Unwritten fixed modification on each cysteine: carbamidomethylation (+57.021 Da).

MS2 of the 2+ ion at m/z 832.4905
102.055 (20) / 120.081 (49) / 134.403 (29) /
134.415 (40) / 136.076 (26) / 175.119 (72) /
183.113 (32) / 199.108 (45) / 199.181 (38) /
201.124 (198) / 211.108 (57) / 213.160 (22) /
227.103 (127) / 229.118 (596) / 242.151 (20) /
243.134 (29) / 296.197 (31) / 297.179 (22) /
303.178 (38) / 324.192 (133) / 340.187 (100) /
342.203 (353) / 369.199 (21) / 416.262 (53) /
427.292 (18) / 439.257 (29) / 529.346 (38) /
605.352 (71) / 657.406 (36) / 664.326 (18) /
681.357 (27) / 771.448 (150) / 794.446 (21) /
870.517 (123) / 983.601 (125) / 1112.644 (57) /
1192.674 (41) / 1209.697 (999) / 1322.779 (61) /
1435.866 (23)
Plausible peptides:
  EVLLPELVNQILQR [99%]
Intensity explained: 91%
Precursor neutral mass: 1662.966 Da
Order not shown by the fragments: E1-V2
Peak assignments:
102.055 (20) "a1" / 120.081 (49) "unassigned" / 134.403 (29) "unassigned" /
134.415 (40) "unassigned" / 136.076 (26) "unassigned" / 175.119 (72) "y1" /
183.113 (32) "unassigned" / 199.108 (45) "int(PE-CO)" / 199.181 (38) "unassigned" /
201.124 (198) "a2" / 211.108 (57) "b2-H2O" / 213.160 (22) "int(VL)" /
227.103 (127) "int(PE)" / 229.118 (596) "b2" / 242.151 (20) "int(QI)" /
243.134 (29) "int(EL)" / 296.197 (31) "unassigned" / 297.179 (22) "unassigned" /
303.178 (38) "y2" / 324.192 (133) "b3-H2O" / 340.187 (100) "int(LPE)" /
342.203 (353) "b3" / 369.199 (21) "unassigned" / 416.262 (53) "y3" /
427.292 (18) "unassigned" / 439.257 (29) "int(PELV)" / 529.346 (38) "y4" /
605.352 (71) "y10 2+" / 657.406 (36) "y5" / 664.326 (18) "unassigned" /
681.357 (27) "int(PELVNQ)" / 771.448 (150) "y6" / 794.446 (21) "unassigned" /
870.517 (123) "y7" / 983.601 (125) "y8" / 1112.644 (57) "y9" /
1192.674 (41) "y10-NH3" / 1209.697 (999) "y10" / 1322.779 (61) "y11" /
1435.866 (23) "y12"

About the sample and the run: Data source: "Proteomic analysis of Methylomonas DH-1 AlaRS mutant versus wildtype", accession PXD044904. The biological material was derived from Methylomonas sp. The protein sample was treated with trypsin for digestion. Fragmentation was carried out by HCD, with Q Exactive Plus as the instrument.